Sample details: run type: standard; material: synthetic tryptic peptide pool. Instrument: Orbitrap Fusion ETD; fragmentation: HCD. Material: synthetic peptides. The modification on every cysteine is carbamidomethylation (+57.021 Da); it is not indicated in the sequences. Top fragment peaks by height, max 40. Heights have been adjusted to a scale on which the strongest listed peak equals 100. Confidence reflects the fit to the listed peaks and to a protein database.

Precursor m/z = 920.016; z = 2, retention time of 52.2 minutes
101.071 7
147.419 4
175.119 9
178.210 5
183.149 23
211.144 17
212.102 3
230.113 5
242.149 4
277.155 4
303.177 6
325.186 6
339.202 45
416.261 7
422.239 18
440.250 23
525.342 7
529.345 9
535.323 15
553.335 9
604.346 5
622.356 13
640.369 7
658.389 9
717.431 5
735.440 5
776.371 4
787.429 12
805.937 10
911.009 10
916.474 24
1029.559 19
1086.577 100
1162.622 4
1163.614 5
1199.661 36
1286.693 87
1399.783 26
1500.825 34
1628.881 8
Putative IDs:
#1 PLQTLSLGLEEELLQR	0.99
Theoretical neutral mass: 1838.0149 Da | Share of listed intensity explained: 94% | Stretches of unproven order: P1-L2
Fragment annotation:
101.071 7 [imm Q]
147.419 4 [?]
175.119 9 [y1]
178.210 5 [?]
183.149 23 [a2]
211.144 17 [b2]
212.102 3 [QT-H2O internal]
230.113 5 [QT internal]
242.149 4 [LQ internal]
277.155 4 [?]
303.177 6 [y2]
325.186 6 [?]
339.202 45 [b3]
416.261 7 [y3]
422.239 18 [b4-H2O]
440.250 23 [b4]
525.342 7 [a5]
529.345 9 [y4]
535.323 15 [b5-H2O]
553.335 9 [b5]
604.346 5 [?]
622.356 13 [b6-H2O]
640.369 7 [b6]
658.389 9 [y5]
717.431 5 [?]
735.440 5 [b7-H2O]
776.371 4 [?]
787.429 12 [y6]
805.937 10 [y14-H2O++]
911.009 10 [parent-H2O++]
916.474 24 [y7]
1029.559 19 [y8]
1086.577 100 [y9]
1162.622 4 [?]
1163.614 5 [?]
1199.661 36 [y10]
1286.693 87 [y11]
1399.783 26 [y12]
1500.825 34 [y13]
1628.881 8 [y14]